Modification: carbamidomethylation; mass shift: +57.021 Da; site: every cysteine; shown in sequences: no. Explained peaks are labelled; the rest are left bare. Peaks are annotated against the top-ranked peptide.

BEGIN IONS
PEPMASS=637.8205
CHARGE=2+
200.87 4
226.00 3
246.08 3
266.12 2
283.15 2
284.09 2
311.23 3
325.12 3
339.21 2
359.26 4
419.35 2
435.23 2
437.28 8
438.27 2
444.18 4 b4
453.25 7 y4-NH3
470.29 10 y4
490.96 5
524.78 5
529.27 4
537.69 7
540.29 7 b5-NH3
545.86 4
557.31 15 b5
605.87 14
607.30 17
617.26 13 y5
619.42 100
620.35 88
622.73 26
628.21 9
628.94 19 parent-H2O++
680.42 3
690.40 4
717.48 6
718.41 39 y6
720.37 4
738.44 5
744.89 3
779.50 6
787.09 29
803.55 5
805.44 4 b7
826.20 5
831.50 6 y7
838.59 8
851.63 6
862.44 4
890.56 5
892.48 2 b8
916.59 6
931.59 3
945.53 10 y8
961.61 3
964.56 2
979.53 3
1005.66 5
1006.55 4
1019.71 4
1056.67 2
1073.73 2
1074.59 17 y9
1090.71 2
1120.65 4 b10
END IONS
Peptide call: AEENITFSVEK[+8.0142]
Match probability: 0.99
Calculated monoisotopic mass: 1273.6281 Da; Precursor error: -1.3 ppm; Bond coverage: 8 of 10; Protein match: Large ribosomal subunit protein uL6 (rplF, A6QJ77); Location: 117-127; Protein's organism: Staphylococcus aureus; Residues the ladder does not order: A1-E2, V9-E10

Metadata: The specimen is from Staphylococcus aureus subsp. aureus str. Newman. Conditions of this sample: strain: Newman; material: cells; medium: chemically defined medium without methionine; treatment: methionine addition after methionine deprivation; dose: 10 mM methionine. The protease used was trypsin. Fragments were measured at unit resolution, so match them within 0.5 m/z.